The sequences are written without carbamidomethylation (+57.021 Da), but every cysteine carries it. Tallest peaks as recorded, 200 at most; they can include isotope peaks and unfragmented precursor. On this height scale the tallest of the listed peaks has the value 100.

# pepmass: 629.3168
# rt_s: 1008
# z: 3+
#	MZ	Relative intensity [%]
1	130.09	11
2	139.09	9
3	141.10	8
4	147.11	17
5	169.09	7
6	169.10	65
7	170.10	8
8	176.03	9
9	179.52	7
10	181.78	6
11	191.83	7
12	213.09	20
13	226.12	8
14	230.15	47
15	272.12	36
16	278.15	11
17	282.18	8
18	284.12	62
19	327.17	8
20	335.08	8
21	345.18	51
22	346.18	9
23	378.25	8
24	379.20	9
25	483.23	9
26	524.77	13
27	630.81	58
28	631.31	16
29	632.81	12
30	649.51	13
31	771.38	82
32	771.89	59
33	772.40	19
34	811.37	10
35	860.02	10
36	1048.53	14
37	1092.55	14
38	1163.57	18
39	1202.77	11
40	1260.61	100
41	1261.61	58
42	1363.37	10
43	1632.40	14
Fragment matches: y1 147.11 | y2 278.15 | y3 379.20 | y9 1048.53 | y9^2 524.77 | y11 1260.61 | y14^2 771.38 | b2 230.15 | b3 345.18 | y1-NH3 130.09 | b3-H2O 327.17 | internal-PA-CO 141.10 | internal-PA 169.10 | internal-DP 213.09 | internal-AEA 272.12 | internal-PAI 282.18 | internal-DPA 284.12 | internal-PA 13C 170.10 | b3 13C 346.18 | y14^2 13C 771.89 | y14^2 13C2 772.40 | y11 13C 1261.61
Candidate sequences:
* TKDPAIPDNRQAEATMK, probability 90%
Formula: C78H132N24O28S; Monoisotopic mass: 1884.9364 Da; Cleavages seen: 7 of 16; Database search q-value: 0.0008; Order not shown by the fragments: T1-K2, P4-I6, P7-D8, N9-A14

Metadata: This one is from Salmo salar. Experimental condition: material: skin mucus; time: 7 weeks of feeding. The protein sample was treated with trypsin for digestion. Instrument: Q Exactive (fragmentation by HCD).